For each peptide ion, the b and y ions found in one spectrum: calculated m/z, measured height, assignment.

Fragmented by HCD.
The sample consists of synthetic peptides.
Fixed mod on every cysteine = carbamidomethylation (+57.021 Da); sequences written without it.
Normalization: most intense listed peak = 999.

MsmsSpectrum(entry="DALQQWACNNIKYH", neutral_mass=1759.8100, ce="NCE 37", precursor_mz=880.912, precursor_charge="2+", mass_to_charge=[156.077,187.071,300.155,319.140,428.214,447.235,556.273,560.319,674.362,788.405,948.436,1019.473,1205.552], rel=[999,282,227,248,88,240,48,48,26,33,90,90,52], annotation=["y1","b2","b3","y2","b4","y3","b5","y4","y5","y6","y7","y8","y9"])

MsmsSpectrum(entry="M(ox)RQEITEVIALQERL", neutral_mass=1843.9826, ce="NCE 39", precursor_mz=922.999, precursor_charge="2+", mass_to_charge=[288.203,417.246,432.202,545.304,658.388,729.425,842.509,849.481,904.419,941.578,1070.620,1171.668,1284.752,1300.693,1413.795,1541.853], rel=[490,120,108,158,145,400,380,590,194,492,350,999,512,109,333,436], annotation=["y2","y3","b3","y4","y5","y6","y7","y14²⁺","b7","y8","y9","y10","y11","b11","y12","y13"])

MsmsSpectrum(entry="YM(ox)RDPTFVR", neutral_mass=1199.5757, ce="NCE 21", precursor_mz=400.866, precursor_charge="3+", mass_to_charge=[175.119,211.132,234.107,274.187,291.621,310.182,311.106,340.147,390.671,421.256,445.746,464.205,519.263,522.303,582.234,619.356,679.287,780.334], rel=[92,85,17,205,943,311,19,88,331,999,391,14,654,255,320,502,20,57], annotation=["y1","y3²⁺","b3²⁺","y2","b4²⁺","y5²⁺","b2","b5²⁺","b6²⁺","y3","y7²⁺","b7²⁺","y8²⁺","y4","b4","y5","b5","b6"])

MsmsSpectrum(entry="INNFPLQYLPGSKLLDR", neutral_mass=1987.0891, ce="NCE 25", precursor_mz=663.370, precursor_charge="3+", mass_to_charge=[175.119,228.134,342.177,443.261,489.246,499.803,581.335,645.364,699.382,701.906,750.433,823.967,880.988,885.515,938.010], rel=[53,202,189,113,118,31,49,80,31,66,999,238,285,183,206], annotation=["y1","b2","b3","y8²⁺","b4","y9²⁺","y10²⁺","y11²⁺","b6","y12²⁺","y13²⁺","y14²⁺","y15²⁺","y8","y16²⁺"])